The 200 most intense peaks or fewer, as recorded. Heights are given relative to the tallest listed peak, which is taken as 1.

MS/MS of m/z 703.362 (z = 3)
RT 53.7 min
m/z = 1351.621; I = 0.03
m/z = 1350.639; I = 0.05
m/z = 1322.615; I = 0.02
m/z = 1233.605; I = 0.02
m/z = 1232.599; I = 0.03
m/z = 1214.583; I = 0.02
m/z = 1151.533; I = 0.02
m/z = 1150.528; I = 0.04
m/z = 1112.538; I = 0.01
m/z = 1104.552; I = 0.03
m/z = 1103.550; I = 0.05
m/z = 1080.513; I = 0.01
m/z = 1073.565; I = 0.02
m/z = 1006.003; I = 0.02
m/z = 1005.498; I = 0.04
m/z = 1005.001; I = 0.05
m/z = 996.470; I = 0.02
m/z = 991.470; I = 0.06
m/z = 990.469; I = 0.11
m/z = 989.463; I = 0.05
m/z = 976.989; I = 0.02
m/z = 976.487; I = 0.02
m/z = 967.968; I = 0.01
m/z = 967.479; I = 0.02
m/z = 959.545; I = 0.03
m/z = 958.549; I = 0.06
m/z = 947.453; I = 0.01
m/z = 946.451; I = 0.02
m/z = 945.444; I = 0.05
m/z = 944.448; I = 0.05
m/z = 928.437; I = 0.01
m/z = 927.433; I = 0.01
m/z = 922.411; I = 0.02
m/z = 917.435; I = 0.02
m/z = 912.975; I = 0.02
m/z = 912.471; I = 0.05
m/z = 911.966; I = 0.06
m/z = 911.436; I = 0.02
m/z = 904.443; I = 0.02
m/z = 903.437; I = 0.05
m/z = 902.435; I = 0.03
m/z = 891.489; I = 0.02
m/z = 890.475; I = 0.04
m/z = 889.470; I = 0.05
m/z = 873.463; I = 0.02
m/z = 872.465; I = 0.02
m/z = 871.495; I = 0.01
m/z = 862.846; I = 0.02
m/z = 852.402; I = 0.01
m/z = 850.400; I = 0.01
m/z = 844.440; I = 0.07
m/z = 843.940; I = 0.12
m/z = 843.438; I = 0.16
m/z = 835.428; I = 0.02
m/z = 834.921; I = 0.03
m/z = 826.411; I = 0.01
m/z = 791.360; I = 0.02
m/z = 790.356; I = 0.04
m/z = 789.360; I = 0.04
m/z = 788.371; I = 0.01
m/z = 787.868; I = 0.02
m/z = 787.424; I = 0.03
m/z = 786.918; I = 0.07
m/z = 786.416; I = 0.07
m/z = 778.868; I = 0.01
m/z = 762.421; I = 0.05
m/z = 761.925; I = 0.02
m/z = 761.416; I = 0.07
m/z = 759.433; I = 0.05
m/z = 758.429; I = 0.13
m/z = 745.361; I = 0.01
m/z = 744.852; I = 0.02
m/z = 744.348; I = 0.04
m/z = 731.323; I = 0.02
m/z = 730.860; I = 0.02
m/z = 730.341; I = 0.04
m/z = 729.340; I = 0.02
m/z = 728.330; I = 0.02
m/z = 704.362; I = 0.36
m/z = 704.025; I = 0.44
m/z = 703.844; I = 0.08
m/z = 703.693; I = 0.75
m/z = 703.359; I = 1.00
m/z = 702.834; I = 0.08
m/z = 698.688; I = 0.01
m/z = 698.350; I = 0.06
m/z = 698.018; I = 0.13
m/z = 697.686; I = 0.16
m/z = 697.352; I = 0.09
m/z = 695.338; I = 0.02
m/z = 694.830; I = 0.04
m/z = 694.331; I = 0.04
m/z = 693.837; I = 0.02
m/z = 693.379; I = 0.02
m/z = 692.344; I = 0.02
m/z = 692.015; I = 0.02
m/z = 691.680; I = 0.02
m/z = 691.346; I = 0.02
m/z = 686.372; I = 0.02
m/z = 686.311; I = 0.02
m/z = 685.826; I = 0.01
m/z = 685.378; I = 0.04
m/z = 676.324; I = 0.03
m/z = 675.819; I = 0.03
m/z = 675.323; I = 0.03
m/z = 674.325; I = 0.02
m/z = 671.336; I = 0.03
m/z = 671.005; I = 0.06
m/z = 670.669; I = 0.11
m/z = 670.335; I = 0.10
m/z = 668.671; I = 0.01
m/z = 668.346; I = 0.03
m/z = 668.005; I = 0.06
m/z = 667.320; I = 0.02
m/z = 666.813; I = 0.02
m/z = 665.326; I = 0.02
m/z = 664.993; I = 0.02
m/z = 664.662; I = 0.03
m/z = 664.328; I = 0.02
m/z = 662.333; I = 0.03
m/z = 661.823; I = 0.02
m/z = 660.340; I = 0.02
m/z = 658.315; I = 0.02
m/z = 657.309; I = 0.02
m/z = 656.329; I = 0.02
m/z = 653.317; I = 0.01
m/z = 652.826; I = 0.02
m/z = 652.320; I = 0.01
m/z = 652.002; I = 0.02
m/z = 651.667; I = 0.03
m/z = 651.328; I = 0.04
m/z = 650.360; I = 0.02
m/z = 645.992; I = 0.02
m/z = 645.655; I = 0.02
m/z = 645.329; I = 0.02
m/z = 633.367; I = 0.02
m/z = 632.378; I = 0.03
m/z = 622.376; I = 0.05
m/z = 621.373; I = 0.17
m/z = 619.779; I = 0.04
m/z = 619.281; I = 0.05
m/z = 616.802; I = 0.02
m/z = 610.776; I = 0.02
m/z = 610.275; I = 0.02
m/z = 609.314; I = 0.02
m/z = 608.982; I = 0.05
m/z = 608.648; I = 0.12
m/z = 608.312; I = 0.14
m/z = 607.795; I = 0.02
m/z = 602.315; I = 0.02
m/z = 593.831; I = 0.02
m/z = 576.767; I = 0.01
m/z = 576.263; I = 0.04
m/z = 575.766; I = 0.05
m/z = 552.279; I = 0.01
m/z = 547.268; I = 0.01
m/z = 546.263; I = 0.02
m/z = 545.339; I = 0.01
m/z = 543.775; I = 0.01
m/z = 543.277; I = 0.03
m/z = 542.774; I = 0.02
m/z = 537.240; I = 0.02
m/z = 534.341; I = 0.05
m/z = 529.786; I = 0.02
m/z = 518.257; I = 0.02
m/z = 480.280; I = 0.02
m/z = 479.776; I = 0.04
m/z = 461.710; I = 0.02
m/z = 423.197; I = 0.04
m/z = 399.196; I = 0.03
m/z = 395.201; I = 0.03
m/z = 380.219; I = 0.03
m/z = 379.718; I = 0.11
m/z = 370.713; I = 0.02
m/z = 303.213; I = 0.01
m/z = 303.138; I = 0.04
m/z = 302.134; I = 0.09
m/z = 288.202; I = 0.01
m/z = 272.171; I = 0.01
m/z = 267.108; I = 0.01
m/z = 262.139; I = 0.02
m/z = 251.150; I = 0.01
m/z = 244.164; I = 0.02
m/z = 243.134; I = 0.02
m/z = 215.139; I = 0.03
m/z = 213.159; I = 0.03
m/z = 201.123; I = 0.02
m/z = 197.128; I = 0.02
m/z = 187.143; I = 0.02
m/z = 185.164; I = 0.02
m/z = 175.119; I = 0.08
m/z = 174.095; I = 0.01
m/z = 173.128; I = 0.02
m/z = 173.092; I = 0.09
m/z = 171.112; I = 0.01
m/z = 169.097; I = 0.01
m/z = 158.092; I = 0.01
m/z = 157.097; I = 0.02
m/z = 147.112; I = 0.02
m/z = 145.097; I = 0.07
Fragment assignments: b2 (157.097) | y1-NH3 (158.092) | int(SL-CO) (173.128) | y1 (175.119) | int(VL-CO) (185.164) | int(SL) (201.123) | int(VL) (213.159) | int(LH) (251.150) | int(EH) (267.108) | y2 (288.202) | y6-H2O++ (370.713) | y6++ (379.718) | y6++ isotope (380.219) | a4 (395.201) | b4 (423.197) | b9++ (461.710) | y8++ (479.776) | y8++ isotope (480.280) | b10++ (518.257) | y4 (534.341) | b5 (537.240) | b11++ (575.766) | b11++ isotope (576.263) | b11++ 2nd isotope (576.767) | y10++ (593.831) | y16+++ (608.312) | y16+++ isotope (608.648) | y16+++ 2nd isotope (608.982) | y16+++ 3rd isotope (609.314) | b12-H2O++ (610.275) | b12-H2O++ isotope (610.776) | b12++ (619.281) | b12++ isotope (619.779) | y5 (621.373) | y5 isotope (622.376) | y17+++ (651.328) | y17+++ isotope (651.667) | y17+++ 2nd isotope (652.002) | b13-H2O++ (666.813) | b13-H2O++ isotope (667.320) | y18+++ (670.335) | y18+++ isotope (670.669) | y18+++ 2nd isotope (671.005) | y18+++ 3rd isotope (671.336) | precursor-H2O+++ (697.352) | precursor-NH3+++ (697.686) | precursor-NH3+++ isotope (698.018) | precursor-NH3+++ 2nd isotope (698.350) | precursor-NH3+++ 3rd isotope (698.688) | precursor+++ (703.359) | precursor+++ isotope (703.693) | precursor+++ 2nd isotope (704.025) | precursor+++ 3rd isotope (704.362) | b14++ (744.348) | b14++ isotope (744.852) | b14++ 2nd isotope (745.361) | y6 (758.429) | y6 isotope (759.433) | b15-H2O++ (778.868) | y14++ (786.416) | y14++ isotope (786.918) | y14++ 2nd isotope (787.424) | b15++ (787.868) | b15++ isotope (788.371) | b8-NH3 (790.356) | b8-NH3 isotope (791.360) | y15-NH3++ (834.921) | y15-NH3++ isotope (835.428) | y15++ (843.438) | y15++ isotope (843.940) | y15++ 2nd isotope (844.440) | b16-H2O++ (852.402) | y16++ (911.966) | y16++ isotope (912.471) | y16++ 2nd isotope (912.975) | b9 (922.411) | y8 (958.549) | y8 isotope (959.545) | b18++ (967.479) | y17-NH3++ (967.968) | y17++ (976.487) | y17++ isotope (976.989) | y18++ (1005.001) | y18++ isotope (1005.498) | y18++ 2nd isotope (1006.003) | y9 (1073.565) | b11 (1150.528) | b11 isotope (1151.533) | b13 (1350.639)
Best match: VGEHNGGRDLDSLHSFVLR (0.99)
Modifications: none | Intensity explained: 68% | Backbone bonds with an ion: 14 of 18 | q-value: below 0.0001 | Protein: Thioredoxin domain-containing protein 5 (Txndc5, Q91W90) | Observed mass: 2107.064 Da
Further peaks fit a co-eluting peptide: TAELSLDQFHDK (2+), giving y1 (147.112) | b2 (173.092) | y2 (262.139) | b3 (302.134) | y3 (399.196) | y4 (546.263) | y5 (674.325) | y7 (902.435) | y8 (989.463)

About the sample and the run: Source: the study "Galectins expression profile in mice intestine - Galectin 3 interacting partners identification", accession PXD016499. Sample origin: Mus musculus. Sample conditions: strain: C57BL/6; material: jejunum enterocytes. Digestion: trypsin. Fragment ions were generated by HCD.